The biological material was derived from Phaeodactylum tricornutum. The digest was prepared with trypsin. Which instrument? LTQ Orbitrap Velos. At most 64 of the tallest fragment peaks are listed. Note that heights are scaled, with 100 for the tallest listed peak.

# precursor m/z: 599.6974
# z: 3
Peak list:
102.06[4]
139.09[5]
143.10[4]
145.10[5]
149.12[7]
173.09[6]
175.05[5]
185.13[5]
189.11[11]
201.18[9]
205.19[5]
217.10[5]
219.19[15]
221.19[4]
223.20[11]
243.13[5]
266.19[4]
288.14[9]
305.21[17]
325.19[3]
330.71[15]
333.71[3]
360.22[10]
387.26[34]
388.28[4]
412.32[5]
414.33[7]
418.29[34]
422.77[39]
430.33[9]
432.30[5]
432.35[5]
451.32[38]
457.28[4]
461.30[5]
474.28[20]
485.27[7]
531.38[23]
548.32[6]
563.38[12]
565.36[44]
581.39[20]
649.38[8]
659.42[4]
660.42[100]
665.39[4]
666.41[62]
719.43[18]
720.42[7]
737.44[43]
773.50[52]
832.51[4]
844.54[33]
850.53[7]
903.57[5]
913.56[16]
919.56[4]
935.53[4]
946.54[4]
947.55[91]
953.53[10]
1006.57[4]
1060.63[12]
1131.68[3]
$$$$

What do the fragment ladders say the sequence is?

The uncharged mass of the precursor at m/z 599.6974 (3+) is 1796.070 Da.

Here is the y series, read from the C-terminus and starting from water plus a proton (19.018):
y1 451.32: +432.30 = K(+304.21)
y2 565.36: +114.04 = N
y3 666.41: +101.05 = T
y4 737.44: +71.03 = A
y5 850.53: +113.09 = L/I
y6 953.53: +103.00 = C
From: last y ion; to: whole peptide (MH+); difference: 843.55 = residues left unassigned

b series, N-terminal end first, starting from the mass of a proton (1.007):
b1 418.29: +417.28 = L/I with the terminal +304.21
b2 531.38: +113.09 = L/I
b3 660.42: +129.04 = E
b4 773.50: +113.08 = L/I
b5 844.54: +71.04 = A
b6 947.55: +103.01 = C
b7 1060.63: +113.08 = L/I
b8 1131.68: +71.05 = A
MH+ less water exceeds the last b ion by 647.39, corresponding to residues left unassigned

Peptide: (itraq8)-ILELACIATNK(itraq8) | calculated mass: 1796.069 Da. The masses do not tell L from I, so that choice is not read from the ladders.

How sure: 0.99
Fragment assignments:
- 102.06: immonium E
- 173.09: AT internal
- 175.05: AC internal
- 185.13: LA internal
- 189.11: CI-CO internal
- 217.10: CI internal
- 243.13: LE internal
- 288.14: LAC internal
- 305.21: intact tag
- 325.19: y3-NH3 2+
- 333.71: y3 2+
- 360.22: y4-H2O 2+
- 418.29: b1
- 451.32: y1
- 531.38: b2
- 565.36: y2
- 649.38: y3-NH3
- 660.42: b3
- 666.41: y3
- 719.43: y4-H2O
- 737.44: y4
- 773.50: b4
- 832.51: y5-H2O
- 844.54: b5
- 850.53: y5
- 935.53: y6-H2O
- 947.55: b6
- 953.53: y6
- 1006.57: y7-H2O
- 1060.63: b7
- 1131.68: b8